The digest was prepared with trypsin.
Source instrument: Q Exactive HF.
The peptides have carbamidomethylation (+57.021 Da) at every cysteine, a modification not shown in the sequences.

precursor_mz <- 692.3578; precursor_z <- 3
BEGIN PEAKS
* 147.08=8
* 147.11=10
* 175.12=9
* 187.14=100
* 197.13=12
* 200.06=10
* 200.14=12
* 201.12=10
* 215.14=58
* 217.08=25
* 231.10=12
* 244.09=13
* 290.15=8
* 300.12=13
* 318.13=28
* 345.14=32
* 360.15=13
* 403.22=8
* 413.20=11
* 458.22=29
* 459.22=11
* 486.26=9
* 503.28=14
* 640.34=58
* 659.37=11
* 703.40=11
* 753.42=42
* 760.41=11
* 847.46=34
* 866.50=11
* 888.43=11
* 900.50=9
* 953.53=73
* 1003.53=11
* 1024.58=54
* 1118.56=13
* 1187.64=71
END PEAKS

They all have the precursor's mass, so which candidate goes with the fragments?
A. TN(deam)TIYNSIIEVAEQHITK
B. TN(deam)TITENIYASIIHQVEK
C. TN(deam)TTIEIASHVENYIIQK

B
Matched b and y ion counts: 3 for A, 11 for B and 3 for C.

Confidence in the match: fairly confident
What each peak is:
  147.11 y1
  187.14 int(TI-CO)
  197.13 int(TI-H2O)
  200.06 b2-NH3
  201.12 int(SI)
  215.14 int(TI)
  217.08 b2
  231.10 int(TE)
  244.09 int(EN)
  300.12 b3-H2O
  318.13 b3
  345.14 int(TEN)
  413.20 b4-H2O
  458.22 int(ITEN)
  486.26 y4-NH3
  503.28 y4
  640.34 y5
  753.42 y6
  866.50 y7
  888.43 b8
  953.53 y8
  1024.58 y9
  1187.64 y10